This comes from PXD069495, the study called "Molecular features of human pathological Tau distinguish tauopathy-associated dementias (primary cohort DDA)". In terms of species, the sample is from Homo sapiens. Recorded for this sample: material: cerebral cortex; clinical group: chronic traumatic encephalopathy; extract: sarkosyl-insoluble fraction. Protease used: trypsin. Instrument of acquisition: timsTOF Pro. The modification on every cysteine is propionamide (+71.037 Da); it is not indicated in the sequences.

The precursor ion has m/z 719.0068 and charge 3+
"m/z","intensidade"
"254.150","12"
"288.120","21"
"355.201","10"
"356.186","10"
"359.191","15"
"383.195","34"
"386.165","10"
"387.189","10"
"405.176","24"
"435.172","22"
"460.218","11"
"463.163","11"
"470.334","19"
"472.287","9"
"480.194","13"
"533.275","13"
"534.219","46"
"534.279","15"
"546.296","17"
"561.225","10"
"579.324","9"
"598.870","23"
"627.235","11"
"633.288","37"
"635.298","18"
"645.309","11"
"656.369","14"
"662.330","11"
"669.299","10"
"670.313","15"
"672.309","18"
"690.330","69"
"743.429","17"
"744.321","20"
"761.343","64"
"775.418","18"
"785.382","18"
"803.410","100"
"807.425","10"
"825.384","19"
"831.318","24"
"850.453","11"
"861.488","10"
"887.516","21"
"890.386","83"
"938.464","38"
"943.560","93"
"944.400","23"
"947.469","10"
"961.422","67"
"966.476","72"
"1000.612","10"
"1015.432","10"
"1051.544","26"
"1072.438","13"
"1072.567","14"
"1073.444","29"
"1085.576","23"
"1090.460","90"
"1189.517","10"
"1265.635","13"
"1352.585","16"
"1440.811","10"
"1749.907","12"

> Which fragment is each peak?
y3+ +DDR (405.176), y4+ +E (534.219), y5+ +V (633.288), y6+ +Q (761.343), y7+ +E (890.386), y8+ +A (961.422), y9+ +E (1090.460), y10+ +V (1189.517), y11+ +Y (1352.585), b4+ (480.194), b6+ +PL (690.330), b7+ +I (803.410), b8+ +Y (966.476), b11+ +VEA (1265.635), y6-NH3+ (744.321), y8-NH3+ (944.400), y9-H2O+ (1072.438), y9-NH3+ (1073.444), b4-NH3+ (463.163), b6-H2O+ (672.309), a6+ (662.330), a7+ (775.418)

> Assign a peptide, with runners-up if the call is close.
QM(ox)GFPLIYVEAEQVEDDR (almost certain, 98%)